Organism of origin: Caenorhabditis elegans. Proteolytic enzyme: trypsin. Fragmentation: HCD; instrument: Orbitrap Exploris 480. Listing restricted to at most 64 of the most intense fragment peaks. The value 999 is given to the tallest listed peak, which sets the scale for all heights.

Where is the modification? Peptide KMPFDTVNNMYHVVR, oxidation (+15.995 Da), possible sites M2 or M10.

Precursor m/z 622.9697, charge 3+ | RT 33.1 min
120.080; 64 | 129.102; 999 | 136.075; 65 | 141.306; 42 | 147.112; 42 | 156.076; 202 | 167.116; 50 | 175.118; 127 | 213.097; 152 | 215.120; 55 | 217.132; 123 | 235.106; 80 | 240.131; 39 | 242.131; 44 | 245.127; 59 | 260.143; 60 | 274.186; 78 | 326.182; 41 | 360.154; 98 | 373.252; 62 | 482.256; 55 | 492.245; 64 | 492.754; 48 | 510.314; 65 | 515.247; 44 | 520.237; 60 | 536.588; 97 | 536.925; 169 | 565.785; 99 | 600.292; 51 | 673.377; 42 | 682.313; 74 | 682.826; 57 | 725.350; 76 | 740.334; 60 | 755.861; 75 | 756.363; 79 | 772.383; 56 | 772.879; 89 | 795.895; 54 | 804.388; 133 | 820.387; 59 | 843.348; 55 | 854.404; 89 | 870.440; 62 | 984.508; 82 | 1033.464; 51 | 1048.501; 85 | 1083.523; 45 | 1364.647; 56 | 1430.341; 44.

What is seen for y12^2 at 755.861, y13^2 at 804.388 and y8 at 1048.501 fits M10 and does not fit M2. The modified site is M10, giving KMPFDTVNNM(ox)YHVVR.

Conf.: 99%
Marked peaks: 120.080 (imm(F)) | 136.075 (imm(Y)) | 175.118 (y1) | 242.131 (b2-18) | 260.143 (b2) | 274.186 (y2) | 360.154 (internal-PFD) | 373.252 (y3) | 510.314 (y4) | 515.247 (b9-18^2) | 536.588 (y13^3) | 536.925 (y13^3 iso1) | 565.785 (y9-17^2) | 673.377 (y5) | 682.313 (y11^2) | 755.861 (y12^2) | 756.363 (y12^2 iso1) | 772.383 (y13-64^2) | 772.879 (y13-64^2 iso1) | 804.388 (y13^2) | 1048.501 (y8)